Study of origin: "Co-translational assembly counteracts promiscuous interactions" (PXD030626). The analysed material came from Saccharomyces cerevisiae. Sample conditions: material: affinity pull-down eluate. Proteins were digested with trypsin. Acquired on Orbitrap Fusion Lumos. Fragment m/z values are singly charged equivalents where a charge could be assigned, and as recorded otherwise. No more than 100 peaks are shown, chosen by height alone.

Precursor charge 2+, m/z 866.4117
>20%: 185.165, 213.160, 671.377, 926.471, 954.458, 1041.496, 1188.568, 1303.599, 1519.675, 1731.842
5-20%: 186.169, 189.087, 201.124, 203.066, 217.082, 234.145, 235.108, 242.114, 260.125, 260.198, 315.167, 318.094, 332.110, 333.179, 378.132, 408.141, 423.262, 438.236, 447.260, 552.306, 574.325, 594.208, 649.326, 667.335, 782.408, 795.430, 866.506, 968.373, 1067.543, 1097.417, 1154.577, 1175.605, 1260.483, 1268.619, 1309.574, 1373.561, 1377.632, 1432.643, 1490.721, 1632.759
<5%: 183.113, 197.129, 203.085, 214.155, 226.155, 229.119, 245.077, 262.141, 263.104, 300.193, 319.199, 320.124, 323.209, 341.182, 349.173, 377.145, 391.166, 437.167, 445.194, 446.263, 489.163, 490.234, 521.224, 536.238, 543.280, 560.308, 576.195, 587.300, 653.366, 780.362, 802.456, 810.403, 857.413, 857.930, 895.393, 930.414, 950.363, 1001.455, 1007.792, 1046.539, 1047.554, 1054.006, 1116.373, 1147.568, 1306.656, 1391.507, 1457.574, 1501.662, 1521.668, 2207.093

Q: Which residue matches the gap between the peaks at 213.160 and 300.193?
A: Observed difference: 87.033. Matching residue: serine (S). Residue mass: 87.032.

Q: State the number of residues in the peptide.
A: Residues: 14.

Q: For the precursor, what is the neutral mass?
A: 1730.809 Da. Working: subtract the proton mass 1.00728 from the m/z, then multiply by 2.

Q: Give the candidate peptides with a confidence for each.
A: VISEDFDMKDEYLK
Confidence: high

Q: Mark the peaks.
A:
m/z 260.198: y2
m/z 423.262: y3
m/z 552.306: y4
m/z 667.335: y5
m/z 795.430: y6
m/z 926.471: y7
m/z 1041.496: y8
m/z 1188.568: y9
m/z 1303.599: y10
m/z 1432.643: y11
m/z 1519.675: y12
m/z 1632.759: y13
m/z 213.160: b2
m/z 300.193: b3
m/z 1309.574: b11
m/z 649.326: y5-18
m/z 1501.662: y12-18
m/z 185.165: a2
m/z 857.413: parent-18(2+)
m/z 183.113: int. IS-18
m/z 189.087: int. SE-28
m/z 201.124: int. IS
m/z 217.082: int. SE
m/z 235.108: int. DF-28
m/z 245.077: int. ED
m/z 263.104: int. DF
m/z 332.110: int. SED
m/z 378.132: int. DFD
m/z 408.141: int. DEY
m/z 445.194: int. ISED
m/z 521.224: int. DEYL
m/z 536.238: int. KDEY
m/z 186.169: a2 M+1

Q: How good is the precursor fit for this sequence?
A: A theoretical m/z of 866.4109 puts the error at +0.9 ppm.

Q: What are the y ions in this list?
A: y2, y3, y4, y5, y6, y7, y8, y9, y10, y11, y12 and y13.